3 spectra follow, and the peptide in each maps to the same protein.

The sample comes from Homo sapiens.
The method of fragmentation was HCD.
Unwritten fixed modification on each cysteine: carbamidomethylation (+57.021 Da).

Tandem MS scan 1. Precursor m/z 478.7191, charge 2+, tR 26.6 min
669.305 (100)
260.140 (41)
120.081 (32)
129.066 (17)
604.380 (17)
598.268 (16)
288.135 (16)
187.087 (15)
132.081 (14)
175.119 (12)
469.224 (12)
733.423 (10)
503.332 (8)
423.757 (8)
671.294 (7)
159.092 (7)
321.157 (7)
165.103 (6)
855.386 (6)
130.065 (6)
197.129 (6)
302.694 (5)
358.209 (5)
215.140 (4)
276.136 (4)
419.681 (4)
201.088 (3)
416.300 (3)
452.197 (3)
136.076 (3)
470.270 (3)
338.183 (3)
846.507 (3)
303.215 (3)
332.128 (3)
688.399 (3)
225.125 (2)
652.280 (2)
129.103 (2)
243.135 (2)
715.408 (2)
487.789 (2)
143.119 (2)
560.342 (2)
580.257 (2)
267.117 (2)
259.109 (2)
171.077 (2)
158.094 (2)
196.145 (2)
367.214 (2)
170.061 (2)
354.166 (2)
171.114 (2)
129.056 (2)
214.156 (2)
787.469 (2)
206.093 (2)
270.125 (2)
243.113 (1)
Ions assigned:
175.119 y1 +R
338.183 y2 +Y
469.224 y3 +M
598.268 y4 +E
669.305 y5 +A
855.386 y6 +W
288.135 b2 +TW
158.094 y1-NH3
321.157 y2-NH3
452.197 y3-NH3
580.257 y4-H2O
652.280 y5-NH3
419.681 y6-NH3++
270.125 b2-H2O
260.140 a2
201.088 internal AE
332.128 internal AEM
136.076 imm Y
159.092 imm W
Top candidate: TWAEMYR, probability 0.99

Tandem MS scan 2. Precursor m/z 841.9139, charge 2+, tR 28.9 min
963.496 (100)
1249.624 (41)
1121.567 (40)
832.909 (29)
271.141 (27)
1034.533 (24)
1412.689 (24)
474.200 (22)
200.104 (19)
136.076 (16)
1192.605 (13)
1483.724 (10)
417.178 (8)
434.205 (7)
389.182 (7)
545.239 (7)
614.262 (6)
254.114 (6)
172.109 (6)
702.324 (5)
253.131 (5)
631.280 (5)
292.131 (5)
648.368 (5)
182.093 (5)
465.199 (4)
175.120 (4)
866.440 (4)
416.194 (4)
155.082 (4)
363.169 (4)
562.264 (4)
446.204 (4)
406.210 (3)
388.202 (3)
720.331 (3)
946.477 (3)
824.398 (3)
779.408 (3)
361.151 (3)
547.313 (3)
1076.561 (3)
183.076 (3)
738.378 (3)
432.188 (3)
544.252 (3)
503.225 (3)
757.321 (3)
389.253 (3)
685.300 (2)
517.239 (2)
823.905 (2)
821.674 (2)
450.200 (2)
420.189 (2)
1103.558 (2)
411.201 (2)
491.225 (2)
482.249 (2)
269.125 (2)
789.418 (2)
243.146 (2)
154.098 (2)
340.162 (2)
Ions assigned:
175.120 y1 +R
389.253 y3 +TL
648.368 y6 +TSA
779.408 y7 +M
866.440 y8 +S
963.496 y9 +P
482.249 y9++
1034.533 y10 +A
1121.567 y11 +S
1192.605 y12 +A
1249.624 y13 +G
1412.689 y14 +Y
1483.724 y15 +A
200.104 b2 +QA
271.141 b3 +A
434.205 b4 +Y
491.225 b5 +G
562.264 b6 +A
720.331 b8 +SA
946.477 y9-NH3
1103.558 y11-H2O
182.093 b2-H2O
183.076 b2-NH3
253.131 b3-H2O
254.114 b3-NH3
416.194 b4-H2O
417.178 b4-NH3
474.200 b5-NH3
544.252 b6-H2O
545.239 b6-NH3
631.280 b7-H2O
702.324 b8-H2O
172.109 a2
243.146 a3
406.210 a4
832.909 parent-H2O++
292.131 internal AYG
363.169 internal AAYG
136.076 imm Y
Top candidate: QAAYGASAPSMTSATLR, probability 0.99

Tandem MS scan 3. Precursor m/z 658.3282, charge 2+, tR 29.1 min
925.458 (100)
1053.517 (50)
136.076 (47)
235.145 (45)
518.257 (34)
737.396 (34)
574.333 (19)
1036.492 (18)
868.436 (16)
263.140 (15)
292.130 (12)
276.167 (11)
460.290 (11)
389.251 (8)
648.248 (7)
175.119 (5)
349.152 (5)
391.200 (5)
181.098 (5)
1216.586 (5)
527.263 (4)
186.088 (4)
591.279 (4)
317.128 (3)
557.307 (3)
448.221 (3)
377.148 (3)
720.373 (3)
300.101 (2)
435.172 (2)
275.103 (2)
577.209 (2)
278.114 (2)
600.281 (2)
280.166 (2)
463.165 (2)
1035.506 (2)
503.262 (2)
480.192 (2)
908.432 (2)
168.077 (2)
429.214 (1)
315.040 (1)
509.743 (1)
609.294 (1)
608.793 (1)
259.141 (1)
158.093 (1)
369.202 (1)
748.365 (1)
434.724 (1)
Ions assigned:
175.119 y1 +R
276.167 y2 +T
389.251 y3 +I
460.290 y4 +A
574.333 y5 +N
737.396 y6 +Y
369.202 y6++
868.436 y7 +M
434.724 y7++
925.458 y8 +G
1053.517 y9 +Q
527.263 y9++
1216.586 y10 +Y
608.793 y10++
263.140 b2 +VY
391.200 b3 +Q
448.221 b4 +G
158.093 y1-NH3
259.141 y2-NH3
557.307 y5-NH3
720.373 y6-NH3
908.432 y8-NH3
1035.506 y9-H2O
1036.492 y9-NH3
518.257 y9-H2O++
600.281 y10-NH3++
235.145 a2
186.088 internal QG
278.114 internal YN
292.130 internal YQ
317.128 internal QGM
349.152 internal YQG
480.192 internal YQGM
136.076 imm Y
609.294 y10++ iso1
Top candidate: VYQGMYNAITR, probability 0.99

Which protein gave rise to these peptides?
Aldo-keto reductase family 7 member A3 (AKR7A3, O95154).

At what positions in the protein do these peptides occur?
VYQGMYNAITR (167-177), TWAEMYR (227-233), QAAYGASAPSMTSATLR (253-269).

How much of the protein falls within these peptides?
11% of the sequence (35 out of 331 residues).